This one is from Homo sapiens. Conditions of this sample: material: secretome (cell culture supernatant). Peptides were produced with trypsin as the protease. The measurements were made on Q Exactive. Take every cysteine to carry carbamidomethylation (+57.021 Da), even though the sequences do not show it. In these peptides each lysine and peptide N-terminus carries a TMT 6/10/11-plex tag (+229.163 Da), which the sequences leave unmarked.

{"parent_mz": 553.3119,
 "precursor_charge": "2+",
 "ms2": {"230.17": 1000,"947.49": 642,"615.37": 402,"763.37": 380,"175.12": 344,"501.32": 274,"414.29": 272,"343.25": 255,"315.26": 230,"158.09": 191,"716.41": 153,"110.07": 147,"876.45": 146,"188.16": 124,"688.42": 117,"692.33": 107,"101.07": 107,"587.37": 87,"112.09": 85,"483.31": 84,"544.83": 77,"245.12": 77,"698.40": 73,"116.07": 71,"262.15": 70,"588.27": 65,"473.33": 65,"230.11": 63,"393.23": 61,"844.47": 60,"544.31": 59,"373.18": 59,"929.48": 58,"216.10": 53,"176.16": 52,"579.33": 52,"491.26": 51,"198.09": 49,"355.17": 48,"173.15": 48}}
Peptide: IASNTQSR
Assignment confidence: 0.99
Calculated monoisotopic mass: 1104.6090 Da
Precursor mass error: +0.2 ppm
Explained intensity: 76%
Bonds covered: 7 of 7
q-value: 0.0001
From protein: Chitinase-3-like protein 1 (CHI3L1, P36222)
Residues: 109-116
Measured neutral mass: 1104.609 Da
Peaks accounted for: 101.07 [imm Q] | 112.09 [imm R-NH3] | 158.09 [y1-NH3] | 175.12 [y1] | 198.09 [internal NT-H2O] | 216.10 [internal NT] | 230.11 [internal TQ] | 230.17 [whole tag] | 245.12 [y2-NH3] | 262.15 [y2] | 315.26 [a1] | 343.25 [b1] | 373.18 [y3-NH3] | 414.29 [b2] | 473.33 [a3] | 483.31 [b3-H2O] | 491.26 [y4] | 501.32 [b3] | 544.31 [precursor-H2O++] | 587.37 [a4] | 588.27 [y5-NH3] | 615.37 [b4] | 688.42 [a5] | 692.33 [y6] | 698.40 [b5-H2O] | 716.41 [b5] | 763.37 [y7] | 844.47 [b6]